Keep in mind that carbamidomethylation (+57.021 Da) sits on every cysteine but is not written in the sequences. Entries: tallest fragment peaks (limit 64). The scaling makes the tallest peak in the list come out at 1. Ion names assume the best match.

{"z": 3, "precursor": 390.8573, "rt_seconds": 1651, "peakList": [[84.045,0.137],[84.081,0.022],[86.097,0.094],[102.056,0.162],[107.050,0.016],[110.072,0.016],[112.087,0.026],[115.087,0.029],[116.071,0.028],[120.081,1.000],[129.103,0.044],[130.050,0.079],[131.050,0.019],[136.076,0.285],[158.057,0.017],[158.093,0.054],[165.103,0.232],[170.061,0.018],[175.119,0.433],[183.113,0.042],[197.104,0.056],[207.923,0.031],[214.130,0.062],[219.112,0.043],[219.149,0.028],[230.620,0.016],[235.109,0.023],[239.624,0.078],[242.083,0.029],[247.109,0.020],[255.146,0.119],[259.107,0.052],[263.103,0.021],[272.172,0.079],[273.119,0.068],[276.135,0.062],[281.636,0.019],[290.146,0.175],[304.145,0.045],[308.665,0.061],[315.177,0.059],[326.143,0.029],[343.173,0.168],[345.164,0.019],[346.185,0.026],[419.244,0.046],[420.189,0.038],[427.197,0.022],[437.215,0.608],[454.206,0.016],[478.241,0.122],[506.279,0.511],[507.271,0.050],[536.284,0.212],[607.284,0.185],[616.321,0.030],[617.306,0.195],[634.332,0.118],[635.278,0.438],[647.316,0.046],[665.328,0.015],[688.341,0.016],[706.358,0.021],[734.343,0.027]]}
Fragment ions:
Imm-E-H2O	84.045
Imm-E	102.056
Imm-R-NH3	112.087
Imm-F	120.081
Imm-Y	136.076
y1-NH3	158.093
y1	175.119
b2-NH3	197.104
b2	214.130
y3++	219.112
int(FD-CO)	235.109
int(FD)	263.103
y2-NH3	273.119
y2	290.146
a3	315.177
b3-NH3	326.143
b3	343.173
y3-NH3	420.189
y3	437.215
y4	536.284
a5	607.284
b5	635.278
y5-H2O	647.316
y5	665.328
a6	706.358
b6	734.343
Peptide: GREYEVFDR
ID confidence: confident
Theoretical neutral mass: 1169.5465 Da; Precursor error: +3.0 ppm; Explained intensity: 64%; Backbone bonds with an ion: 7 of 8; Residues the ladder does not order: G1-R2

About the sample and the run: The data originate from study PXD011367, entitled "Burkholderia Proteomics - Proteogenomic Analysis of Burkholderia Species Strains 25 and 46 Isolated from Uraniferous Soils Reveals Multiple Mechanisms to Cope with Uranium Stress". The sample was prepared from Burkholderia sp. H5.7(2011). Experimental condition: strain: SRS-46; genome: SAMN08567954; material: cells; treatment: untreated (no uranium); dose: 0 µM uranium; time: 1 day; medium: 4 M medium with 0.04% yeast extract. Protease: trypsin. Data were collected on Q Exactive.